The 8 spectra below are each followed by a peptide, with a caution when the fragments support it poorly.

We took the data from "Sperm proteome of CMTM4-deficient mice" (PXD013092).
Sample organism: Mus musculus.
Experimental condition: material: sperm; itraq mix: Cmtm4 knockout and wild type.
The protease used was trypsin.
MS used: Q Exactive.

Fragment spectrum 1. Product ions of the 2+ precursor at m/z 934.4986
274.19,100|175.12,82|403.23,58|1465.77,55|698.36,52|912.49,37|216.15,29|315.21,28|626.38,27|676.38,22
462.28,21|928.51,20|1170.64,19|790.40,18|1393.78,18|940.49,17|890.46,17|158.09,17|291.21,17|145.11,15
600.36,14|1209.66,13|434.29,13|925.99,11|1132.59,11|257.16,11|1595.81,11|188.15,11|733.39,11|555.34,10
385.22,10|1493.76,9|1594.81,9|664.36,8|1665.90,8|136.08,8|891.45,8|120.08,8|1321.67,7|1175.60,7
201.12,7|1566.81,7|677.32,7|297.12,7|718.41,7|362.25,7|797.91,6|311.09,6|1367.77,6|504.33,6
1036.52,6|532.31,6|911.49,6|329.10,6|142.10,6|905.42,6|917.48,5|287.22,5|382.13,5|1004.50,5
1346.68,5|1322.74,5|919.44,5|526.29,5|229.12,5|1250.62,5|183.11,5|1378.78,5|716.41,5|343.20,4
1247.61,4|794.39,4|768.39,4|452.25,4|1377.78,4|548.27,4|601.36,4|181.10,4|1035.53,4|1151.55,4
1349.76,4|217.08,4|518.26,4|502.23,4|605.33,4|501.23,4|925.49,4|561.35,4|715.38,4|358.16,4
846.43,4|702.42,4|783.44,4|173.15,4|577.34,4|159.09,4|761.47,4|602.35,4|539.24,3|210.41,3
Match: (itraq4)-AVFVDLEPTVIDEVR and a sodium ion in place of a proton (+21.982 Da), position not fixed by the fragments
Match confidence: high
Peak assignments: y1 = 175.12; y2 = 274.19; y3 = 403.23; y4 = 518.26; y8 = 928.51; y10 = 1170.64; b1 = 216.15; b2 = 315.21; b3 = 462.28; b4 = 561.35; b5 = 698.36; b7 = 940.49; b12 = 1465.77; b13 = 1594.81; y1-NH3 = 158.09; y2-NH3 = 257.16; y3-H2O = 385.22; y4-NH3 = 501.23; y13-H2O++ = 768.39; a1 = 188.15; a2 = 287.22; a3 = 434.29; a7 = 912.49; a13 = 1566.81; prec-H2O++ = 925.49; prec-NH3++ = 925.99; internal TV-H2O = 183.11; internal TV = 201.12; internal ID = 229.12; internal IDE = 358.16; internal PTVID = 526.29; imm F = 120.08; cleaved tag = 145.11; b13 iso1 = 1595.81

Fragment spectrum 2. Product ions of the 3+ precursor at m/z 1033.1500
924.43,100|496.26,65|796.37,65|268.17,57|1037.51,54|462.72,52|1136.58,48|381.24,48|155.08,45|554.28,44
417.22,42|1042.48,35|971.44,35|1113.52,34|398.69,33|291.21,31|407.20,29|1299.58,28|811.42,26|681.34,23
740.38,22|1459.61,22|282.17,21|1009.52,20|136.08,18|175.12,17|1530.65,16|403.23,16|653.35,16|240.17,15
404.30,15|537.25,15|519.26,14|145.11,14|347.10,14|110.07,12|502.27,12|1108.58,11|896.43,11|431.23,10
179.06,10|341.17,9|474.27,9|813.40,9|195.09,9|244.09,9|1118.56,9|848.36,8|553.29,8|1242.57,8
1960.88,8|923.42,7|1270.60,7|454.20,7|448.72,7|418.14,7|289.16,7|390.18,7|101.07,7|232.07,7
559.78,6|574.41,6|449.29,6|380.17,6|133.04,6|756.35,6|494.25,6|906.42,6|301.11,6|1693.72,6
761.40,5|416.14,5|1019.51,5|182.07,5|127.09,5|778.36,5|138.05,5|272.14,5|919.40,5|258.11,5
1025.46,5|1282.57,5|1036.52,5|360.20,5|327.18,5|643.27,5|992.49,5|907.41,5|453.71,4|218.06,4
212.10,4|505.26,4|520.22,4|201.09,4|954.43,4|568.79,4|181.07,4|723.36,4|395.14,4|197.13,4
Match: (itraq4)-HVN(deam)GQDQIVPGLYAC(cam)GEAAC(cam)ASVHGANR at M+1
Match confidence: high
Monoisotopic mass: 3095.4423 Da; Matched intensity: 84%; Protein's organism: Mus musculus
Peak assignments: y1 = 175.12; y2 = 289.16; y3 = 360.20; y4 = 417.22; y5 = 554.28; y6 = 653.35; y6++ = 327.18; y7 = 740.38; y8 = 811.42; y9 = 971.44; y10 = 1042.48; y11 = 1113.52; y12 = 1242.57; y13 = 1299.58; y14 = 1459.61; y15 = 1530.65; y16 = 1693.72; y19 = 1960.88; b1 = 282.17; b2 = 381.24; b3 = 496.26; b4 = 553.29; b5 = 681.34; b5++ = 341.17; b6 = 796.37; b6++ = 398.69; b7 = 924.43; b7++ = 462.72; b8 = 1037.51; b8++ = 519.26; b9 = 1136.58; b9++ = 568.79; y2-NH3 = 272.14; y5-NH3 = 537.25; y7-NH3 = 723.36; y9-NH3 = 954.43; y10-NH3 = 1025.46; b6-H2O = 778.36; b6-NH3++ = 390.18; b7-H2O = 906.42; b7-NH3 = 907.41; b7-H2O++ = 453.71; b7-NH3++ = 454.20; b8-H2O = 1019.51; b9-H2O = 1118.56; a7 = 896.43; a8 = 1009.52; a9 = 1108.58; internal PG-CO = 127.09; internal PG = 155.08; internal HG = 195.09; internal VP = 197.13; internal EA = 201.09; internal C(cam)G = 218.06; internal AC(cam) = 232.07; internal QD = 244.09; internal GEA = 258.11; internal PGL = 268.17; internal N(deam)GQ = 301.11; internal C(cam)GE = 347.10; internal HGAN = 380.17; internal YAC(cam) = 395.14; internal N(deam)GQD = 416.14; internal AC(cam)GE = 418.14; internal PGLY = 431.23; internal PGLYA = 502.27; imm Q = 101.07; imm H = 110.07; imm C(cam) = 133.04; imm Y = 136.08; cleaved tag = 145.11

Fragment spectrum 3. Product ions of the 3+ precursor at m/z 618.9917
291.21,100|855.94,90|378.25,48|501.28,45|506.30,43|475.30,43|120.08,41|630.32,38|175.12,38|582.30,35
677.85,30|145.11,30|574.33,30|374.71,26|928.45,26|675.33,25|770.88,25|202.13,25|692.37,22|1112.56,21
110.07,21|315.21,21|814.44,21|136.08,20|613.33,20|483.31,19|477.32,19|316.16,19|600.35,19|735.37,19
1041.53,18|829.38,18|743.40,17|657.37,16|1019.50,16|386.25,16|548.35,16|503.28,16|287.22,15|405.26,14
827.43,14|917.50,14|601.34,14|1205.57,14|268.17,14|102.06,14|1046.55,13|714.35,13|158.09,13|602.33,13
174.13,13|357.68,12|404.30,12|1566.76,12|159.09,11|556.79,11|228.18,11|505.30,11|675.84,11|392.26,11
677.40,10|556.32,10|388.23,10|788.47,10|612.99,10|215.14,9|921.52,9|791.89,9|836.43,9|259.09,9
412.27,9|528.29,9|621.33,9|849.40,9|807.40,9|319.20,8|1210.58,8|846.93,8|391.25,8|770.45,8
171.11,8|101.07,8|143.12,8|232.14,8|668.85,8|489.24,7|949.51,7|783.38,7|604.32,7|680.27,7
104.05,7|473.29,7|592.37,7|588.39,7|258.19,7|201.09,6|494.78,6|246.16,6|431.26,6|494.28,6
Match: (itraq4)-GLADELALVDADTNK(itraq4), carrying a sodium ion in place of a proton (+21.982 Da) at an undetermined site
Match confidence: high
Peak assignments: y1 = 291.21; y2 = 405.26; y3 = 506.30; y4 = 621.33; y5 = 692.37; y6 = 829.38; y7 = 928.45; y8 = 1041.53; y9 = 1112.56; y9++ = 556.79; y10++ = 613.33; y11++ = 677.85; y12++ = 735.37; y13++ = 770.88; y14++ = 827.43; b1 = 202.13; b2 = 315.21; b3 = 386.25; b4 = 501.28; b5 = 630.32; b6 = 743.40; b7 = 814.44; y2-NH3 = 388.23; y10-H2O++ = 604.32; y11-H2O++ = 668.85; a1 = 174.13; a2 = 287.22; a4 = 473.29; a5 = 602.33; prec-H2O+++ = 612.99; imm E = 102.06; cleaved tag = 145.11

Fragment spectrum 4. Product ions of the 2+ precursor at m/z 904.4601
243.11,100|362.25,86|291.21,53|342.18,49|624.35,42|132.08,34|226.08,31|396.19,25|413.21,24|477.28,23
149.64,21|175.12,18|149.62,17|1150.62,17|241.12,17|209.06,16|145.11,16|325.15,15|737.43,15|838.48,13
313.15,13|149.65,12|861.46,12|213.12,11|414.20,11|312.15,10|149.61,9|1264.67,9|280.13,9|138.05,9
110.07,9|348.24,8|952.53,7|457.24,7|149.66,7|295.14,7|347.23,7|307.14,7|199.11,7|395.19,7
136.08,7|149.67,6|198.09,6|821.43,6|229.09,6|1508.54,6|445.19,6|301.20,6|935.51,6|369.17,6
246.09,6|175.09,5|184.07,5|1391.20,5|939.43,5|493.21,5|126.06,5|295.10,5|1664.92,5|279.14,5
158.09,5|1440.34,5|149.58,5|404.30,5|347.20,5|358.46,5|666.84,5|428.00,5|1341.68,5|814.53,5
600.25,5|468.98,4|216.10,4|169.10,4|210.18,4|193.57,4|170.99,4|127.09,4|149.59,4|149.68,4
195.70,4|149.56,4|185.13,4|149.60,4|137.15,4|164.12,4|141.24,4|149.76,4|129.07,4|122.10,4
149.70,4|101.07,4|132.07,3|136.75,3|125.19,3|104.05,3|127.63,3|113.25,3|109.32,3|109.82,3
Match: NQVAMNPTNTIFDAK(itraq4)
Match confidence: very high
Monoisotopic mass: 1806.9056 Da; Matched intensity: 54%
Peak assignments: y1 = 291.21; y2 = 362.25; y3 = 477.28; y4 = 624.35; y5 = 737.43; y6 = 838.48; y7 = 952.53; y9 = 1150.62; y10 = 1264.67; b2 = 243.11; b3 = 342.18; b4 = 413.21; b2-NH3 = 226.08; b3-NH3 = 325.15; b4-NH3 = 396.19; internal TN-H2O = 198.09; internal PT = 199.11; internal TN = 216.10; internal MN = 246.09; internal NPT-H2O = 295.14; internal NPT = 313.15; internal PTNT = 414.20; imm Q = 101.07; imm M = 104.05; cleaved tag = 145.11

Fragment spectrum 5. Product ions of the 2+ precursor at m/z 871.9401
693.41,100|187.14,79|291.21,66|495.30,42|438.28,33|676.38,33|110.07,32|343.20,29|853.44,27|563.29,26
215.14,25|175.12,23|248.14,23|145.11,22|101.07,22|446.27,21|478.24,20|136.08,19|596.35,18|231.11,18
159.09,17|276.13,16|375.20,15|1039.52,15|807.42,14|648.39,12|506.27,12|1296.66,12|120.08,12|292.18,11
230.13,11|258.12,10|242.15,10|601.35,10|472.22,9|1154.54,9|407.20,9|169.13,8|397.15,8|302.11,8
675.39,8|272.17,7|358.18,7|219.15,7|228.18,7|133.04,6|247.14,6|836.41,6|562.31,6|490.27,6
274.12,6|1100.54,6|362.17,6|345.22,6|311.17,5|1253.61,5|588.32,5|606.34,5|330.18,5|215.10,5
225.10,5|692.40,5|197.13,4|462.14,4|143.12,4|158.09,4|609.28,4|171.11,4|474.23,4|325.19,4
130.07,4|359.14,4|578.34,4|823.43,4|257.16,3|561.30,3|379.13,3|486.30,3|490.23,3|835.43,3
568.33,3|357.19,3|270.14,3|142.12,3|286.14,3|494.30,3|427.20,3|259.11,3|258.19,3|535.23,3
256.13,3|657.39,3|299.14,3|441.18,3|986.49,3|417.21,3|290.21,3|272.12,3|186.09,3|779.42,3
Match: TIQFVDWC(cam)PTGFK(itraq4)
Match confidence: very high
Monoisotopic mass: 1741.8620 Da; Matched intensity: 61%
Peak assignments: y1 = 291.21; y2 = 438.28; y3 = 495.30; y4 = 596.35; y5 = 693.41; y6 = 853.44; y7 = 1039.52; y8 = 1154.54; y9 = 1253.61; b2 = 215.14; b3 = 343.20; b4 = 490.27; y4-H2O = 578.34; y5-H2O = 675.39; y5-NH3 = 676.38; y6-H2O = 835.43; y6-NH3 = 836.41; b2-H2O = 197.13; b3-H2O = 325.19; a2 = 187.14; internal VD = 215.10; internal FV-CO = 219.15; internal IQ = 242.15; internal FV = 247.14; internal QF-CO = 248.14; internal PTG = 256.13; internal DW-CO = 274.12; internal QF = 276.13; internal DW = 302.11; internal C(cam)PT = 359.14; internal FVD = 362.17; internal QFV = 375.20; internal DWC(cam) = 462.14; internal QFVD = 490.23; imm Q = 101.07; imm F = 120.08; imm C(cam) = 133.04; imm W = 159.09; cleaved tag = 145.11

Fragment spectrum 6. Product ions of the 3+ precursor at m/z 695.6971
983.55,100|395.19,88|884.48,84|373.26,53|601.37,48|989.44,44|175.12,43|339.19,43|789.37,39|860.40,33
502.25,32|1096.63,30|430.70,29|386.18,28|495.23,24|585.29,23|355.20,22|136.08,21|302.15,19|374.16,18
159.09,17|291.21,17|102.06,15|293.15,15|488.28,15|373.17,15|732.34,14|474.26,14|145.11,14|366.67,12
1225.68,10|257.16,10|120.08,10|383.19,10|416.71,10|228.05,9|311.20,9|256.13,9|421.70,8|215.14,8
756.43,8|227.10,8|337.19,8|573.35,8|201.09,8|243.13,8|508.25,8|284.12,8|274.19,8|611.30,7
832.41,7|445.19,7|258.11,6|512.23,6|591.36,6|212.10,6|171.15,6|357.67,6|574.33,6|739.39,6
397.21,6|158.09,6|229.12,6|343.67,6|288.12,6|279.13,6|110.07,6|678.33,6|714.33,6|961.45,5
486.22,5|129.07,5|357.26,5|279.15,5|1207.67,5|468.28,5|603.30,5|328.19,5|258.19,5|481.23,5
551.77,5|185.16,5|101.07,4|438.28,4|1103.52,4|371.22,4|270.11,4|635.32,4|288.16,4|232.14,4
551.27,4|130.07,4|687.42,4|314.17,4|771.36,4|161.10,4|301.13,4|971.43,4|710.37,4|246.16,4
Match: (itraq4)-GHYTEGAELVD(-h2o)SVLDVVR
Match confidence: low
Alternative assignments: (itraq4)-GHYTEGAELVDS(-h2o)VLDVVR - low
Peak assignments for the first candidate: y1 = 175.12; y2 = 274.19; y3 = 373.26; y4 = 488.28; y5 = 601.37; y8 = 884.48; y9 = 983.55; y10 = 1096.63; y11 = 1225.68; b2 = 339.19; b3 = 502.25; b4 = 603.30; b4++ = 302.15; b5 = 732.34; b5++ = 366.67; b6 = 789.37; b6++ = 395.19; b7 = 860.40; b7++ = 430.70; b8 = 989.44; b8++ = 495.23; b9++ = 551.77; y1-NH3 = 158.09; y2-NH3 = 257.16; y11-H2O = 1207.67; b4-H2O = 585.29; b4-H2O++ = 293.15; b5-H2O = 714.33; b5-H2O++ = 357.67; b6-H2O = 771.36; b6-H2O++ = 386.18; b7-H2O++ = 421.70; b8-H2O = 971.43; b8-H2O++ = 486.22; a2 = 311.20; a3 = 474.26; a7 = 832.41; a8 = 961.45; internal GA-CO = 101.07; internal GA = 129.07; internal AE = 201.09; internal EL-CO = 215.14; internal LD = 229.12; internal EL = 243.13; internal EGA = 258.11; internal TEG-H2O = 270.11; internal VD(-h2o)S = 284.12; internal TEG = 288.12; internal HY = 301.13; internal AEL = 314.17; internal VLD = 328.19; internal VD(-h2o)SV = 383.19; internal LVD(-h2o)S = 397.21; imm E = 102.06; imm H = 110.07; imm Y = 136.08; cleaved tag = 145.11

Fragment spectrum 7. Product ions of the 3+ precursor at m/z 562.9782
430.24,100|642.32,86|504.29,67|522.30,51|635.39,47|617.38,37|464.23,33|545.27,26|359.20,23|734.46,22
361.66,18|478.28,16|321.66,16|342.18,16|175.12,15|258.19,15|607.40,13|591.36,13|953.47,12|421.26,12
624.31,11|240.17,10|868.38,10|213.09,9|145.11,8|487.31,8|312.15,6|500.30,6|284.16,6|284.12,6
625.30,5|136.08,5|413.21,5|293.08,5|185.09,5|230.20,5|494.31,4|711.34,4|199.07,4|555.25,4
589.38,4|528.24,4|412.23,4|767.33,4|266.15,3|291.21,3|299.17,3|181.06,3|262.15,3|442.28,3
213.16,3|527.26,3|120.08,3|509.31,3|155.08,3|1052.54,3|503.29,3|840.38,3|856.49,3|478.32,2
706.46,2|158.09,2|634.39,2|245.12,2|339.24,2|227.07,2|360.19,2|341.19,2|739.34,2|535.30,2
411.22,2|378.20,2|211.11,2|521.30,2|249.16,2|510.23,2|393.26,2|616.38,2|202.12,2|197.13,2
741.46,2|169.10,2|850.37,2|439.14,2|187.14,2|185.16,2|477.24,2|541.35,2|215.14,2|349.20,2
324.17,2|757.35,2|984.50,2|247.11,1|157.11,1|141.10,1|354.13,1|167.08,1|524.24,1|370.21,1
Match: (itraq4)-LYTLVLT(-h2o)DPDAPSR
Match confidence: moderate
Alternative assignments: (itraq4)-LYTLVLTD(-h2o)PDAPSR - very low
Protein's organism: Mus musculus
Peak assignments for the first candidate: y1 = 175.12; y2 = 262.15; y3 = 359.20; y4 = 430.24; y5 = 545.27; y6 = 642.32; y6++ = 321.66; y7 = 757.35; y8 = 840.38; y9 = 953.47; y9++ = 477.24; y10 = 1052.54; b1 = 258.19; b2 = 421.26; b3 = 522.30; b4 = 635.39; b5 = 734.46; y1-H2O = 157.11; y1-NH3 = 158.09; y2-NH3 = 245.12; y3-H2O = 341.19; y3-NH3 = 342.18; y4-H2O = 412.23; y4-NH3 = 413.21; y5-H2O = 527.26; y5-NH3 = 528.24; y6-H2O = 624.31; y7-H2O = 739.34; b3-H2O = 504.29; b4-H2O = 617.38; a1 = 230.20; a2 = 393.26; a3 = 494.31; a4 = 607.40; a5 = 706.46; internal AP-CO = 141.10; internal PS-H2O = 167.08; internal AP = 169.10; internal T(-h2o)D-H2O = 181.06; internal PS = 185.09; internal LV-CO = 185.16; internal TL-CO = 187.14; internal LT(-h2o) = 197.13; internal T(-h2o)D = 199.07; internal DP = 213.09; internal LV = 213.16; internal TL = 215.14; internal PDA = 284.12; internal LT(-h2o)D = 312.15; internal YTL-H2O = 360.19; internal YTL = 378.20; internal VLT(-h2o)D = 411.22; imm Y = 136.08; cleaved tag = 145.11

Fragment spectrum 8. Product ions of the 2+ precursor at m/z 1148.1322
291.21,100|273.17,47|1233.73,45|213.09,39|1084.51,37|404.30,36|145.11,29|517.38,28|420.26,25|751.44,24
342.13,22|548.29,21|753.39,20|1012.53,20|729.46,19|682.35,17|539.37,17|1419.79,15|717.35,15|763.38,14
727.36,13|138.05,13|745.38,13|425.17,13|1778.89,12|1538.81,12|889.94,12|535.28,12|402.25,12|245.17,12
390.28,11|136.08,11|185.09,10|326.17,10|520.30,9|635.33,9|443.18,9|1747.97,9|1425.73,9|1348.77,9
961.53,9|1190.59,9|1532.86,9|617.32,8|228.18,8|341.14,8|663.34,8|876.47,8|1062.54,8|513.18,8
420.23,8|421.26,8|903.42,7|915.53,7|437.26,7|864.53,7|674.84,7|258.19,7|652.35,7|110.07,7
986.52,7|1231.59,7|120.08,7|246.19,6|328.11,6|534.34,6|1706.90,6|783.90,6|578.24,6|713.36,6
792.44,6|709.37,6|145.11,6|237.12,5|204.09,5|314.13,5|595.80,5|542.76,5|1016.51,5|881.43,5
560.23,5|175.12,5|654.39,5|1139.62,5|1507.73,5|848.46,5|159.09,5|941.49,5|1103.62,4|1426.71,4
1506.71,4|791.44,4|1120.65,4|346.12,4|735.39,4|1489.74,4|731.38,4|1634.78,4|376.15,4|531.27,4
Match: (itraq4)-QFQSQLADLQQLPDILK(itraq4) with a sodium ion in place of a proton (+21.982 Da); the site is not settled
Match confidence: high
Protein's organism: Mus musculus
Peak assignments: y1 = 291.21; y2 = 404.30; y3 = 517.38; y4 = 654.39; y5 = 751.44; y6 = 864.53; y8 = 1120.65; y9 = 1233.73; y10 = 1348.77; y11 = 1419.79; y12 = 1532.86; y14 = 1747.97; b1 = 273.17; b2 = 420.23; b3 = 548.29; b4 = 635.33; b5 = 763.38; b6 = 876.47; b8 = 1062.54; b14 = 1778.89; y8-NH3 = 1103.62; b3-NH3 = 531.27; b4-H2O = 617.32; b5-H2O = 745.38; a1 = 245.17; a3 = 520.30; a5 = 735.39; prec-NH3++ = 1139.62; imm F = 120.08; cleaved tag = 145.11